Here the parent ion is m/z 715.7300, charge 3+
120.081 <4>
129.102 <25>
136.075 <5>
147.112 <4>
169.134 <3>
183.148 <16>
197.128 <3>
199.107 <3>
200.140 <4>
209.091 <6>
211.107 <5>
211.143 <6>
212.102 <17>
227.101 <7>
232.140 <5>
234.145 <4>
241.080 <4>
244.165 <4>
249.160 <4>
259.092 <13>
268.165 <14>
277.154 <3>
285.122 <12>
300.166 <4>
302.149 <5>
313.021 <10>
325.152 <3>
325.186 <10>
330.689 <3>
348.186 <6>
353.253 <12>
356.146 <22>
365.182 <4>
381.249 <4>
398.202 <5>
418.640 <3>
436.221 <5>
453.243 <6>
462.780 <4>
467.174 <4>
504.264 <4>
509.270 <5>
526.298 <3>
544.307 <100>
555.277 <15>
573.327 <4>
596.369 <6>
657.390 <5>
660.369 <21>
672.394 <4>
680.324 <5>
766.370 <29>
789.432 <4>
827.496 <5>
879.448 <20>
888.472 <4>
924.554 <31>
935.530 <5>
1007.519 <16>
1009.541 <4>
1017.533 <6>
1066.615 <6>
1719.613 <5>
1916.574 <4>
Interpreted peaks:
mz,ion
147.112,y1
234.145,y2
348.186,y3
544.307,y5
657.390,y6
827.496,y8
924.554,y9
462.780,y9(2+)
200.140,b2
555.277,b5
766.370,b7
879.448,b8
1007.519,b9
504.264,b9(2+)
129.102,y1-H2O
526.298,y5-H2O
169.134,int(PV-CO)
183.148,int(PL-CO)
197.128,int(PV)
199.107,int(PE-CO)
209.091,int(PE-H2O)
211.143,int(PL)
212.102,int(PN)
227.101,int(PE)
241.080,int(EE-H2O)
259.092,int(EE)
268.165,int(PLG)
325.186,int(PNI)
356.146,int(PEE)
381.249,int(PLGI)
398.202,int(PVNS)
453.243,int(PNIQ)
680.324,int(PEEPNI)
Peptide candidates:
* KAPEEPNIQVNPLGIPVNSK selected as M+1 (prob. 90%)
Modifications: none
Theoretical neutral mass: 2143.1637 Da
Cleavages seen: 12 of 19
Protein: Cell surface glycoprotein MUC18 (MCAM, P43121)
Residues: 134-153
Species: Homo sapiens
Precursor neutral mass: 2144.168 Da (M+1 peak)

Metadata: In terms of species, the sample is from Homo sapiens. Frag. method: HCD.